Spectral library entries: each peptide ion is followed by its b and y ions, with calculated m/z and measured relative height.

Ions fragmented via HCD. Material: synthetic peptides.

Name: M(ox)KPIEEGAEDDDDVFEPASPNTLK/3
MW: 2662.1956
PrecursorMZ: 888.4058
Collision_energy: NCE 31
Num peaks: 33
147.113 5 y1
260.197 2 y2
276.138 14 b2
330.190 1 y6^2+
361.245 4 y3
401.194 1 b7^2+
414.235 29 y8^2+
475.287 2 y4
486.274 6 b4
501.234 1 b9^2+
558.747 2 b10^2+
572.340 40 y5
615.317 5 b5
616.261 2 b11^2+
659.372 24 y6
673.774 3 b12^2+
730.409 12 y7
731.288 20 b13^2+
744.360 7 b6
780.822 2 b14^2+
801.381 4 b7
827.462 100 y8
831.878 2 y15^2+
872.418 7 b8
956.505 18 y9
1001.461 6 b9
1103.573 27 y10
1116.488 3 b10
1202.642 2 y11
1231.515 1 b11
1317.668 1 y12
1461.569 8 b13
1560.637 4 b14

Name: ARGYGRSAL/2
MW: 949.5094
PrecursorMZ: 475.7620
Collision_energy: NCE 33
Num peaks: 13
132.102 19 y1
203.139 11 y2
228.146 11 b2
290.171 3 y3
331.180 30 b6^2+
374.696 14 b7^2+
410.215 11 b8^2+
440.243 5 y8^2+
448.230 5 b4
503.294 16 y5
505.252 5 b5
666.357 11 y6
723.378 100 y7

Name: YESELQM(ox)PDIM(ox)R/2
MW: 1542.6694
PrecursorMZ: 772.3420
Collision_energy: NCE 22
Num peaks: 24
175.119 7 y1
293.113 29 b2
322.154 10 y2
380.145 9 b3
435.238 7 y3
461.710 3 y7^2+
509.188 14 b4
518.252 8 y8^2+
550.265 2 y4
582.773 2 y9^2+
622.272 17 b5
626.289 42 y10^2+
647.318 100 y5
690.810 3 y11^2+
750.330 17 b6
794.354 48 y6
897.366 34 b7
922.412 41 y7
1035.496 18 y8
1109.446 2 b9
1164.539 5 y9
1222.530 3 b10
1251.571 20 y10
1369.565 2 b11

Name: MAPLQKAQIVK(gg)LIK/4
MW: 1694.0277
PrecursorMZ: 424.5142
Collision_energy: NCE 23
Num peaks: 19
147.113 7 y1
203.085 15 b2
260.197 5 y2
357.747 2 y5^2+
373.281 5 y3
434.739 6 b8^2+
465.973 2 y11^3+
491.281 5 b9^2+
498.324 100 y12^3+
522.003 26 y13^3+
541.280 1 b5
577.885 2 y9^2+
615.419 22 y4
641.914 6 y10^2+
698.456 9 y11^2+
714.487 4 y5
746.982 2 y12^2+
827.571 1 y6
868.471 2 b8

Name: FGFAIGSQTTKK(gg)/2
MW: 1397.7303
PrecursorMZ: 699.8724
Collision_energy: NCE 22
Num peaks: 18
205.097 4 b2
261.156 23 y1
352.166 15 b3
389.251 6 y2
423.203 32 b4
488.775 4 y8^2+
490.298 6 y3
524.293 9 y9^2+
536.287 24 b5
591.346 10 y4
597.828 16 y10^2+
719.405 9 y5
806.437 17 y6
863.458 100 y7
976.542 33 y8
1010.494 5 b10
1047.579 15 y9
1138.589 15 b11

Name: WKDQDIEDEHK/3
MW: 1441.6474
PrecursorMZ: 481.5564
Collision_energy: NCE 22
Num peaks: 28
147.113 9 y1
207.111 4 y3^2+
264.624 10 y4^2+
284.172 12 y2
315.182 8 b2
329.146 20 y5^2+
337.151 29 b5^2+
385.688 81 y6^2+
393.693 16 b6^2+
413.214 8 y3
430.208 5 b3
443.201 6 y7^2+
458.214 10 b7^2+
507.230 10 y8^2+
515.727 4 b8^2+
528.241 47 y4
558.267 2 b4
564.744 75 y9^2+
580.249 1 b9^2+
628.791 58 y10^2+
648.778 10 b10^2+
657.284 100 y5
673.294 67 b5
770.368 10 y6
786.378 7 b6
885.395 4 y7
915.421 1 b7
1030.448 1 b8

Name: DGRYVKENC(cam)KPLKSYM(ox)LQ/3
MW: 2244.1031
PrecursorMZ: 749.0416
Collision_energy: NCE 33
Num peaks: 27
147.076 100 y1
260.160 36 y2
329.157 14 b3
407.196 6 y3
424.717 7 b7^2+
481.738 9 b8^2+
492.220 8 b4
561.753 7 b9^2+
570.259 4 y4
591.289 31 b5
625.801 77 b10^2+
642.328 12 y10^2+
674.327 6 b11^2+
699.349 3 y11^2+
719.383 20 b6
730.869 16 b12^2+
794.917 12 b13^2+
838.433 6 b14^2+
848.426 16 b7
898.470 4 y7
919.965 8 b15^2+
962.469 23 b8
993.482 8 b16^2+
995.523 25 y8
1050.024 3 b17^2+
1122.500 4 b9
1250.595 8 b10

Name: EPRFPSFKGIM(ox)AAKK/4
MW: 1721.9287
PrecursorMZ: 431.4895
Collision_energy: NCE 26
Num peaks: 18
147.113 21 y1
275.208 12 y2
282.662 8 y5^2+
337.200 8 y9^3+
346.245 17 y3
367.715 17 y7^2+
398.562 46 y11^3+
417.282 50 y4
431.763 62 y8^2+
499.618 4 y13^3+
505.297 67 y9^2+
526.282 21 b14^3+
530.272 4 b4
531.969 21 y14^3+
548.813 100 y10^2+
564.317 12 y5
597.339 29 y11^2+
734.423 21 y7

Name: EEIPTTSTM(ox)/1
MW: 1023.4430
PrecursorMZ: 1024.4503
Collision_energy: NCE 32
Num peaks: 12
166.053 15 y1
259.092 20 b2
267.101 24 y2
354.133 11 y3
372.177 6 b3
455.181 18 y4
469.229 1 b4
556.228 4 y5
653.281 100 y6
671.325 2 b6
758.357 2 b7
766.365 6 y7